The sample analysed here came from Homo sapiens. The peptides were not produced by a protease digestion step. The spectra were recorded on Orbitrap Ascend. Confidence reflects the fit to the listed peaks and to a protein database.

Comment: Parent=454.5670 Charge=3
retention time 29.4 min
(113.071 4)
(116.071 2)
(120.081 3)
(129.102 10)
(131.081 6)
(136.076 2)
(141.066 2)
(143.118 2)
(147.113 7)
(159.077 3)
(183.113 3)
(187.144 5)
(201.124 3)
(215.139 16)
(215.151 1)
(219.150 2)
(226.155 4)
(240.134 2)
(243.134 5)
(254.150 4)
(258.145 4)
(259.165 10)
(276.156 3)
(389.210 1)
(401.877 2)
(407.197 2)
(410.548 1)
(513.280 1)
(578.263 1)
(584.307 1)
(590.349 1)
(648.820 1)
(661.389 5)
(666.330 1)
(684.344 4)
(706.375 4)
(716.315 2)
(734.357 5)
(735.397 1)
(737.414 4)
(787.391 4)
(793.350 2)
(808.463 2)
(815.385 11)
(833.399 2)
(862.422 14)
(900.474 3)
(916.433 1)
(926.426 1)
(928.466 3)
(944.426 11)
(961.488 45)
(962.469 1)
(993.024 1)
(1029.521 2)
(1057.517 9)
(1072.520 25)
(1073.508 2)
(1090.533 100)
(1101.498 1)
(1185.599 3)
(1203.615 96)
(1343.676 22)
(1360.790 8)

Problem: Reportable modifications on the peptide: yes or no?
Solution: Nope.

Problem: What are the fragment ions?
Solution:
147.113 → y1+ +K
276.156 → y2+ +E
407.197 → y3+ +M
578.263 → y5+ +GN
734.357 → y6+ +R
862.422 → y7+ +Q
961.488 → y8+ +V
1090.533 → y9+ +E
1203.615 → y10+ +I
401.877 → y10+++
159.077 → b2+ +GT
129.102 → y1-H2O+
258.145 → y2-H2O+
1072.520 → y9-H2O+
1073.508 → y9-NH3+
1185.599 → y10-H2O+
141.066 → b2-H2O+
254.150 → b3-H2O+
131.081 → a2+
187.144 → int. TI-CO
215.139 → int. TI
243.134 → int. IE
513.280 → int. EVQR

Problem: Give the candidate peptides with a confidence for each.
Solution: GTIEVQRGNMEK
Confidence: 99%
Runners-up: -